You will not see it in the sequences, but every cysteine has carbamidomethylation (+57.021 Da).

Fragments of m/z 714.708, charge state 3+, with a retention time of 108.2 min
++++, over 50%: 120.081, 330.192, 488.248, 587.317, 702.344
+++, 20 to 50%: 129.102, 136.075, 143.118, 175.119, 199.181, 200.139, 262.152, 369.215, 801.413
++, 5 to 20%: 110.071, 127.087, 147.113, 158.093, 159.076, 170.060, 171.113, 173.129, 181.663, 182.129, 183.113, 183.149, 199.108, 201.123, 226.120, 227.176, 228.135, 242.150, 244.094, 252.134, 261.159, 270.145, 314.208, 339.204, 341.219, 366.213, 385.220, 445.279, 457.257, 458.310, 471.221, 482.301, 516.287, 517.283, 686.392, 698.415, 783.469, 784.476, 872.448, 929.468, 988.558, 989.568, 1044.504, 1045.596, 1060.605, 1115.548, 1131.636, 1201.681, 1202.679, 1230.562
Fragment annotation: 175.119 is y(1) +R | 262.152 is y(2) +S | 488.248 is y(4) +PE | 702.344 is y(6) +DV | 801.413 is y(7) +V | 872.448 is y(8) +A | 929.468 is y(9) +G | 1044.504 is y(10) +D | 1115.548 is y(11) +A | 1230.562 is y(12) +D | 171.113 is b(2) +GI | 516.287 is b(5) +FPT | 587.317 is b(6) +A | 686.392 is b(7) +V | 158.093 is y(1)-17 | 471.221 is y(4)-17 | 143.118 is a(2) | 199.108 is int PT | 199.181 is int II-28 | 227.176 is int II | 228.135 is int GAV | 244.094 is int ADG | 252.134 is int PTA-18 | 261.159 is int IF | 270.145 is int PTA | 369.215 is int PTAV | 482.301 is int PTAVI | 120.081 is F immonium
Proposed peptide: GIFPTAVIIDADGAVDVPESR [very high, 99%]
Theoretical neutral mass: 2141.1004 Da
Share of listed intensity explained: 52%
Backbone bonds with an ion: 14 of 20
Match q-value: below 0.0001
Neutral mass: 2141.102 Da

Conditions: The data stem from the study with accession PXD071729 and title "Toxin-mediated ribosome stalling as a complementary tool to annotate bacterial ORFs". Biological source: Mycobacterium tuberculosis H37Rv. The protein sample was treated with trypsin for digestion. The experiment used Orbitrap Eclipse as its mass spectrometer.